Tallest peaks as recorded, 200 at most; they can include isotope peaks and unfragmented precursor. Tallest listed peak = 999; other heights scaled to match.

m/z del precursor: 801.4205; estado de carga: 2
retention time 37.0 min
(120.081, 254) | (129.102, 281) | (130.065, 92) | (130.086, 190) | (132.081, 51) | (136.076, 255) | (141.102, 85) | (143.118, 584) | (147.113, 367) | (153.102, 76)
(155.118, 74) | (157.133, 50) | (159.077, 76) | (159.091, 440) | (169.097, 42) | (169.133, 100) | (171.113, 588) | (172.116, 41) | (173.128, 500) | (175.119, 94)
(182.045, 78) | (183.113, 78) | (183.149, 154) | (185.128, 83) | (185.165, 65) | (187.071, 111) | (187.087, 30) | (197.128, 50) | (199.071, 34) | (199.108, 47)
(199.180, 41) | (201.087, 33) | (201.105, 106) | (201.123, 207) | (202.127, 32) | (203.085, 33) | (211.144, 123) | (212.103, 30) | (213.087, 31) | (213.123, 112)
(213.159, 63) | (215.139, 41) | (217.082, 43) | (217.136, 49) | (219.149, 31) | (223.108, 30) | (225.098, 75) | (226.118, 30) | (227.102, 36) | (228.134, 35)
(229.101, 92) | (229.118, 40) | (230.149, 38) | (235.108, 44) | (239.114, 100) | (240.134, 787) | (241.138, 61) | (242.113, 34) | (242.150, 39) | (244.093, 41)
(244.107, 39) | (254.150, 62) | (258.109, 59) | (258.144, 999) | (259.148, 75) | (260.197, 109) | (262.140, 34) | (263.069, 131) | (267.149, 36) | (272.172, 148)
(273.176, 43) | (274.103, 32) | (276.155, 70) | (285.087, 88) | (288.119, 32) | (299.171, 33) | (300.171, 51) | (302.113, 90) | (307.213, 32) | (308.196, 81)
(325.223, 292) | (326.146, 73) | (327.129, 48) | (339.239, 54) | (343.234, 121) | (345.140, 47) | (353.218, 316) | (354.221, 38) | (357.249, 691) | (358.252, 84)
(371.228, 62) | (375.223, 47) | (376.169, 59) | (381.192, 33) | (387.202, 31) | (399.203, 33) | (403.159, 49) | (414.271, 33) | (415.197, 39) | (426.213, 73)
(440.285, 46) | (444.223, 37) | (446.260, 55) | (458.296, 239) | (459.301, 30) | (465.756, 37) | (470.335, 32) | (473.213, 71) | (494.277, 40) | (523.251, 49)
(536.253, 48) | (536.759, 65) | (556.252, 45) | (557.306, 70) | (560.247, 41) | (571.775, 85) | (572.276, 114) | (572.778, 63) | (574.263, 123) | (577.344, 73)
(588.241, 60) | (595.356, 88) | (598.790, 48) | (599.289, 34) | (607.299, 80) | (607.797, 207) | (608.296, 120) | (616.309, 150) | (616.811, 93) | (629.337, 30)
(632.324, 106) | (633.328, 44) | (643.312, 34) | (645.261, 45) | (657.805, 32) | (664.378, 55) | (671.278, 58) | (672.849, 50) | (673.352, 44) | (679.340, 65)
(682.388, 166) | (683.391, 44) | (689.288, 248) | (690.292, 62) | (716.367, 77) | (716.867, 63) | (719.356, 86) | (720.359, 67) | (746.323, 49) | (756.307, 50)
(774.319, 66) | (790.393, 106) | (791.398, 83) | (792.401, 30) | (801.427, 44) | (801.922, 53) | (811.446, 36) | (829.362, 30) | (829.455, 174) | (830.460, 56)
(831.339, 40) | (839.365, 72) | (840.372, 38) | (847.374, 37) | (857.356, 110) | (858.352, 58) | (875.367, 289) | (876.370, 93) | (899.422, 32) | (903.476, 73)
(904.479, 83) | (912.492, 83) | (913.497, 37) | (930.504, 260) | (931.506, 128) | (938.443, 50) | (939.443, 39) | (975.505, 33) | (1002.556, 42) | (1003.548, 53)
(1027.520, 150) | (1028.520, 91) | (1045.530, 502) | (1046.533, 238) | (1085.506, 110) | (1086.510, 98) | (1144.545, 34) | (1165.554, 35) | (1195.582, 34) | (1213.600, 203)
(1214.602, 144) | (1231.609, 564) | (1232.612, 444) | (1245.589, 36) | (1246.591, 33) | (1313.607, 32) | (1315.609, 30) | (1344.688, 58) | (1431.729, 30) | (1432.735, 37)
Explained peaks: 258.144 b3 | 240.134 b3-H2O | 357.249 y3 | 171.113 b2 | 143.118 a2 | 1231.609 y10 | 1045.530 y9 | 173.128 internal LS-CO | 1232.612 y10 isotope | 159.091 Imm-W | 147.113 y1 | 353.218 b4-H2O | 129.102 y1-H2O | 930.504 y8 | 120.081 Imm-F | 458.296 y4 | 1046.533 y9 isotope | 201.123 internal LS | 607.797 y10-NH3 2+ | 1213.600 y10-H2O | 130.086 y1-NH3 | 829.455 y7 | 682.388 y6 | 183.149 internal PL-CO | 616.309 y10 2+ | 1027.520 y9-H2O | 1214.602 y10-H2O isotope | 931.506 y8 isotope | 211.144 internal PL | 343.234 a4 | 608.296 y10-NH3 2+ isotope | 260.197 y2 | 239.114 internal HT | 616.811 y10 2+ isotope | 1028.520 y9-H2O isotope | 302.113 internal WD | 595.356 y5 | 719.356 b13-H2O 2+ | 358.252 y3 isotope | 912.492 y8-H2O | 607.299 y10-H2O 2+ | 183.113 internal LS-H2O | 716.367 y12 2+ | 153.102 b2-H2O | 259.148 b3 isotope | 225.098 internal SH | 577.344 y5-H2O | 326.146 internal SHT | 473.213 internal TFSH | 557.306 b5 | 716.867 y12 2+ isotope | 371.228 b4 | 241.138 b3-H2O isotope | 1344.688 y11 | 830.460 y7 isotope | 664.378 y6-H2O | 339.239 y3-H2O | 300.171 internal IW | 672.849 y11 2+ | 403.159 internal WDT | 199.108 internal TP | 440.285 y4-H2O | 673.352 y11 2+ isotope | 683.391 y6 isotope | 235.108 internal FS | 217.082 internal DT | 172.116 b2 isotope | 415.197 internal IWD | 230.149 a3 | 354.221 b4-H2O isotope | 465.756 y8 2+ | 1432.735 y12 isotope | 913.497 y8-H2O isotope | 1245.589 b11 | 811.446 y7-H2O | 1144.545 b10 | 199.071 internal DT-H2O | 1246.591 b11 isotope | 202.127 internal LS isotope | 387.202 internal SIW | 459.301 y4 isotope | 1431.729 y12
Plausible peptides: {"GLSIWDTFSHTPLK": "very high"}
Modified residues: none
Chemical formula: C75H112N18O21
Monoisotopic mass: 1600.8249 Da
Backbone bonds with an ion: 12 of 13
Residues the ladder does not order: G1-L2

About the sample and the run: Enzyme used for proteolysis: trypsin. MS/MS on Q Exactive, fragmentation by HCD.